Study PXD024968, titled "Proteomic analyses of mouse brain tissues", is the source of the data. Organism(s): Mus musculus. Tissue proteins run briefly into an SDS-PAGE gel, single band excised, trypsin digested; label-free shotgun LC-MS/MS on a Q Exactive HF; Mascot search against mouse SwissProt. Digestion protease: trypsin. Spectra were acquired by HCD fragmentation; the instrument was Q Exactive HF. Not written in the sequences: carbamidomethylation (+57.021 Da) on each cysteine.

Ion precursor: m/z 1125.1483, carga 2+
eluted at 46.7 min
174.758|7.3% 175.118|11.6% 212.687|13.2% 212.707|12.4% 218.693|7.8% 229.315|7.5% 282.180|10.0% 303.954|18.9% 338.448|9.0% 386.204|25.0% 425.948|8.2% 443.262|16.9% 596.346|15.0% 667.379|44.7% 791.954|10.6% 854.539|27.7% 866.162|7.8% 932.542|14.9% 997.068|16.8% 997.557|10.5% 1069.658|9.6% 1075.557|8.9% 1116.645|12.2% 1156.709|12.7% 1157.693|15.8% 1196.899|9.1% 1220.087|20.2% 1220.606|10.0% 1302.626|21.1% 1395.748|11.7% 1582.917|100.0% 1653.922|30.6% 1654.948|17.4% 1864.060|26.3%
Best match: KQEPIAPESISSKPVIVTGLR
Probability: 90%
Formula: C100H173N27O31 | Theoretical neutral mass: 2248.2791 Da | Cleavages seen: 8 of 20 | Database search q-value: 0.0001 | Protein's organism: Mus musculus | Residues the ladder does not order: K1-Q2, P4-I5, P7-I10, S12-K13, P14-L20
Marked peaks: y1 (175.118), y8 (854.539), y10 (1069.658), y11 (1156.709), y15 (1582.917), y15 2+ (791.954), y16 (1653.922), y18 (1864.060), y18 2+ (932.542), y19 2+ (997.068), b3 (386.204), b5 (596.346), b6 (667.379), b13 (1395.748), b10-H2O (1075.557), prec-NH3 2+ (1116.645), internal PIA (282.180)